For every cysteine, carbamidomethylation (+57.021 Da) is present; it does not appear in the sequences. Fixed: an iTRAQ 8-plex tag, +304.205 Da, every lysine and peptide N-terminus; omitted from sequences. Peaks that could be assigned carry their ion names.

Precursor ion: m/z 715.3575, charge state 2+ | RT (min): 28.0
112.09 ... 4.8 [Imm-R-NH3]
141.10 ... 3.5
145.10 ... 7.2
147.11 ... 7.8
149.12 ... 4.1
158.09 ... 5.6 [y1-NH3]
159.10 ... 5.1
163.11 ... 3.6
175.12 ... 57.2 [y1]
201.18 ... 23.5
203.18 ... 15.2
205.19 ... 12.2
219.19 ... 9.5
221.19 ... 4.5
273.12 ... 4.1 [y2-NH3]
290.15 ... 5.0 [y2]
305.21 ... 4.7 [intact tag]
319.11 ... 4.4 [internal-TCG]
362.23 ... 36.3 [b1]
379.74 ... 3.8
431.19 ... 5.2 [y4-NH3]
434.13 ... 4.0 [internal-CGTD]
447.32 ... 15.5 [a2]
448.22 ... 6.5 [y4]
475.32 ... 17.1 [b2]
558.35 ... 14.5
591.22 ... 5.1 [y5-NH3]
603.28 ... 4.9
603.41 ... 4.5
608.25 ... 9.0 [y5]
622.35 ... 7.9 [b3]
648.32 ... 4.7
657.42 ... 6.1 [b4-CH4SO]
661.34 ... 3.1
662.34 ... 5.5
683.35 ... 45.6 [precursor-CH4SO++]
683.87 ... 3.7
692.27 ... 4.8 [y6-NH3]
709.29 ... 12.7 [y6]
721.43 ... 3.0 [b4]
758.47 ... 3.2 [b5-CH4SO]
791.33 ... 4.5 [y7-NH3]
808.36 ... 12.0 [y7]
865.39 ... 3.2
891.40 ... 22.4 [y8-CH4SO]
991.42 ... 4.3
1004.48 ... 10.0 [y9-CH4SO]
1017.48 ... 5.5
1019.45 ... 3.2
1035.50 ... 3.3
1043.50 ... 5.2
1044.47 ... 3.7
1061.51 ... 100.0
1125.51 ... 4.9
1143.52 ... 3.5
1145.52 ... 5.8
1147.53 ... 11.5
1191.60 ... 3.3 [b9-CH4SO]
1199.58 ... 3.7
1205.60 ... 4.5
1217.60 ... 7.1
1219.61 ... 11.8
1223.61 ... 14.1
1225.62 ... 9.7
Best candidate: GLM(ox)VTCGTDR (confidence 99%)
Modified residues: oxidation on M3
Chemical formula: C50[13C]7H100N17[15N]O20S2
Calculated mass: 1428.7008 Da
Share of listed intensity explained: 48%
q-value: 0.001
Source protein: WD repeat and FYVE domain containing 1 (WDFY1, A0A8C2NLH2)

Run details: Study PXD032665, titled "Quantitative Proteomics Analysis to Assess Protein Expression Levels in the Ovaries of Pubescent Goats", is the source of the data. Taxonomy: Capra hircus. Recorded for this sample: strain: Anhui white goat; material: ovary; itraq mix: prepubertal and pubertal ovaries. Enzyme: trypsin. The peptides were measured on Q Exactive HF.